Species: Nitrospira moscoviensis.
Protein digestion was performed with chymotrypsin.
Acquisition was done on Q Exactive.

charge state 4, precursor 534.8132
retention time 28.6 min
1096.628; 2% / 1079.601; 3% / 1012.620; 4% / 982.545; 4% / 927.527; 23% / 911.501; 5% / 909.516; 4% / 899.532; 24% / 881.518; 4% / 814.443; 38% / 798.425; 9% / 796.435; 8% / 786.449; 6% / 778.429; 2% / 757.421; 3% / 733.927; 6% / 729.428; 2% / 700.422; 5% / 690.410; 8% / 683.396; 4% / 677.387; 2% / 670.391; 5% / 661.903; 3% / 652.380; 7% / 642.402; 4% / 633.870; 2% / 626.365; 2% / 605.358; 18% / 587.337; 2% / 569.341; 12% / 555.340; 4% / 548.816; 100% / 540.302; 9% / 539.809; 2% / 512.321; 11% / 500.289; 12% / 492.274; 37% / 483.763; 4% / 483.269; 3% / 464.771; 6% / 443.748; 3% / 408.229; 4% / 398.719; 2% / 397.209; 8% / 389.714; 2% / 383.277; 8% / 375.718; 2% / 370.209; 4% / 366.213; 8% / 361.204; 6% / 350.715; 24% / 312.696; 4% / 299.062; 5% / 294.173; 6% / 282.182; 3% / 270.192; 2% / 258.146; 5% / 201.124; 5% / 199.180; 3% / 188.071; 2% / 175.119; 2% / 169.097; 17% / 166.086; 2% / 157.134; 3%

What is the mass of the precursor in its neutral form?
The neutral mass is 2135.224 Da, from (m/z − 1.00728) × 4.

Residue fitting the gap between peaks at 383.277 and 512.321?
With a residue mass of 129.043, glutamate (E) matches the gap of 129.044.

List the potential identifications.
RLLEGTSGIIPAIDQAGRRL
How sure: 99%

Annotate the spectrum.
int. PA (169.097); int. SGI (258.146); b2 (270.192); int. IPA (282.182); y6++ (350.715); y10+++ (366.213); b7-H2O++ (370.209); b3 (383.277); int. PAID (397.209); b8-H2O++ (398.719); y7++ (408.229); y8++ (464.771); y9++ (500.289); b4 (512.321); y10-H2O++ (539.809); y10-NH3++ (540.302); y10++ (548.816); y5-NH3 (555.340); b5 (569.341); y11++ (605.358); b6-H2O (652.380); y12++ (661.903); b6 (670.391); y6-NH3 (683.396); y13++ (690.410); y6 (700.422); a7 (729.428); y14++ (733.927); b7 (757.421); a8 (786.449); b8-H2O (796.435); y7-NH3 (798.425); b8 (814.443); a9 (899.532); b9-H2O (909.516); y8-NH3 (911.501); b9 (927.527); y9-NH3 (982.545); y10-NH3 (1079.601); y10 (1096.628)

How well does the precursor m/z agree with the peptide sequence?
The calculated value is m/z 534.8116, and the resulting error is +2.9 ppm.

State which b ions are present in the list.
b2, b3, b4, b5, b6, b7, b8 and b9.

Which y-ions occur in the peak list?
y6, y7, y8, y9, y10, y11, y12, y13 and y14.